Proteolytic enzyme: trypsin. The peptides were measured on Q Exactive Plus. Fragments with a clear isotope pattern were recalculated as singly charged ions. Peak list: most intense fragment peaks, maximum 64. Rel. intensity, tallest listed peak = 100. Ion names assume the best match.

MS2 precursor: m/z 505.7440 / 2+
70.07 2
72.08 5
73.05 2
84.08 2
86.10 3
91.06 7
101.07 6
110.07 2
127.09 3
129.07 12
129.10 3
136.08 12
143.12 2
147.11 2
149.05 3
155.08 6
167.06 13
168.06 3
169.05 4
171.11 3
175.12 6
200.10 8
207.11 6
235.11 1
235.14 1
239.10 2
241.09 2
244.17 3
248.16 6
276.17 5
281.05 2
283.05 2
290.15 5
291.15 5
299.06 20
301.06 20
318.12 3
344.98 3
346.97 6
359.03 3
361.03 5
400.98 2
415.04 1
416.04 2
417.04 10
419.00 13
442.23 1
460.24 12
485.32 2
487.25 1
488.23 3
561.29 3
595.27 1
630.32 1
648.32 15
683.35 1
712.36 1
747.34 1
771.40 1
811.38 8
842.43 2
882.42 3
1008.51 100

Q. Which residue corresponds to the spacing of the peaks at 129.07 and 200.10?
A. The distance between the peaks is 71.03, which fits the residue mass of alanine (A), 71.04.

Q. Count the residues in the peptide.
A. A total of 10 residues.

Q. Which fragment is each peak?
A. 147.11 [y1+]; 248.16 [y2+]; 460.24 [y4+]; 561.29 [y5+]; 648.32 [y6+]; 811.38 [y7+]; 882.42 [y8+]; 129.07 [b2+]; 200.10 [b3+]; 129.10 [y1-H2O+]; 442.23 [y4-H2O+]; 630.32 [y6-H2O+]; 101.07 [a2+]; 70.07 [imm P]; 84.08 [imm K-NH3]; 136.08 [imm Y]

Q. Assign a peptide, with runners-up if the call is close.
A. GAAYSTPDTK [0.99]

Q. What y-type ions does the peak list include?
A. y1, y2, y4, y5, y6, y7 and y8.

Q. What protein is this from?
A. Membrane protein insertase YidC (yidC, A0A7H8UE91), residues 219 to 228.